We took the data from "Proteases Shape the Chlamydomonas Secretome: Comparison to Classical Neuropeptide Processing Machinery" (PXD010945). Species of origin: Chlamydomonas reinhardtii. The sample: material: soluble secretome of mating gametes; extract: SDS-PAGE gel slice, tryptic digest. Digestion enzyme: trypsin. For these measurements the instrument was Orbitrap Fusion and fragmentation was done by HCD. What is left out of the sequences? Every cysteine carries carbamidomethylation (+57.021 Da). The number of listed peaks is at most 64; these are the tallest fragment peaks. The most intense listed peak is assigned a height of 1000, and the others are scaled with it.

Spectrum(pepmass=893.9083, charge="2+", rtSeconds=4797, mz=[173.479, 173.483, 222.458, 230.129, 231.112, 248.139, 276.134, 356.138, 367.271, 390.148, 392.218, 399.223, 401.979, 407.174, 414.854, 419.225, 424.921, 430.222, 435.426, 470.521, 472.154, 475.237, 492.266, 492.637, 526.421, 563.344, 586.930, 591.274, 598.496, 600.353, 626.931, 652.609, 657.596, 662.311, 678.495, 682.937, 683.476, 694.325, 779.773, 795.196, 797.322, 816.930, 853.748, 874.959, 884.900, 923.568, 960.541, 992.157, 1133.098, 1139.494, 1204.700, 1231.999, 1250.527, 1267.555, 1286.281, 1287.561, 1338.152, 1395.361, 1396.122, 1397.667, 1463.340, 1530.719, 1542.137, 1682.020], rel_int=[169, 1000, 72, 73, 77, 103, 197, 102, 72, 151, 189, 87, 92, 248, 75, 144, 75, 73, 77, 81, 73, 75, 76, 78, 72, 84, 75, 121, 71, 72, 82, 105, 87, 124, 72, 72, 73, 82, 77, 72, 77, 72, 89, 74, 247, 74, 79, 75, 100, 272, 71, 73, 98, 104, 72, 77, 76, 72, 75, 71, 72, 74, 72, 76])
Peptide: QFMIQGGDFTAGN(deam)GTGGK (high)
Elemental formula: C76H115N21O27S; Explained intensity: 26%; Bonds covered: 7 of 17; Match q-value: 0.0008; Precursor neutral mass: 1785.802 Da; Order taken from the database: Q1-F2, G6-T10, G12-N13, G14-K18
Assigned peaks:
419.23 → y5
591.27 → y7
662.31 → y8
1139.49 → y13
1267.56 → y14
276.13 → b2
407.17 → b3
1250.53 → y14-NH3
390.15 → b3-NH3
248.14 → a2
884.90 → prec-H2O++